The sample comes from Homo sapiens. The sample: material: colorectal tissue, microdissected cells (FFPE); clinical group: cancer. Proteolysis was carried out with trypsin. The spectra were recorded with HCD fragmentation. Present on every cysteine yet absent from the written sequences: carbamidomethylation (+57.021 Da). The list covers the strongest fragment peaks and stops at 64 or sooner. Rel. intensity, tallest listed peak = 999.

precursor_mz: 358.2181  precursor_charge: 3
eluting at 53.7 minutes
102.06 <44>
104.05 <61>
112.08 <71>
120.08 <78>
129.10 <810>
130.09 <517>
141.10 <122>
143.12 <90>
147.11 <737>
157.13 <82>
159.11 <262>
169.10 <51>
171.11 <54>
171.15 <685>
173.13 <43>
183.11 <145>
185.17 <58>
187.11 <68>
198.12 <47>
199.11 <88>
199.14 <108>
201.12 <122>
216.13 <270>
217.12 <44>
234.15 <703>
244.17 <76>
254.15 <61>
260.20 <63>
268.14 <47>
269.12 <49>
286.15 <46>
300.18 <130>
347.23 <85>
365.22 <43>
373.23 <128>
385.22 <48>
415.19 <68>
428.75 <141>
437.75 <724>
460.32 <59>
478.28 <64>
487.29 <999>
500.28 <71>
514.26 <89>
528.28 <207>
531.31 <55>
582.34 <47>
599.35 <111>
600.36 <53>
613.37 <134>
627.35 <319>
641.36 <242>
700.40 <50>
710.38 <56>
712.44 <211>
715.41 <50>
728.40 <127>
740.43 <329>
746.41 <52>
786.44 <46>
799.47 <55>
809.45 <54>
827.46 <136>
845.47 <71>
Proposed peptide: VVERELISK
Match probability: 0.99
Molecular formula: C47H85N13O15 | Theoretical neutral mass: 1071.6288 Da | Precursor error: +3.4 ppm | Share of listed intensity explained: 64% | Backbone bonds with an ion: 7 of 8 | Protein's organism: Homo sapiens | Precursor neutral mass: 1071.632 Da
Labelled peaks: 102.06 (imm E) | 129.10 (y1-H2O) | 130.09 (y1-NH3) | 147.11 (y1) | 171.15 (a2) | 173.13 (int. IS-CO) | 183.11 (int. IS-H2O) | 199.14 (b2) | 201.12 (int. IS) | 216.13 (y2-H2O) | 217.12 (y2-NH3) | 234.15 (y2) | 268.14 (int. ER-H2O) | 286.15 (int. ER) | 347.23 (y3) | 373.23 (y6++) | 385.22 (int. VER) | 415.19 (int. ERE) | 428.75 (y7-H2O++) | 437.75 (y7++) | 460.32 (y4) | 478.28 (y8-H2O++) | 487.29 (y8++) | 514.26 (int. VERE) | 528.28 (int. EREL)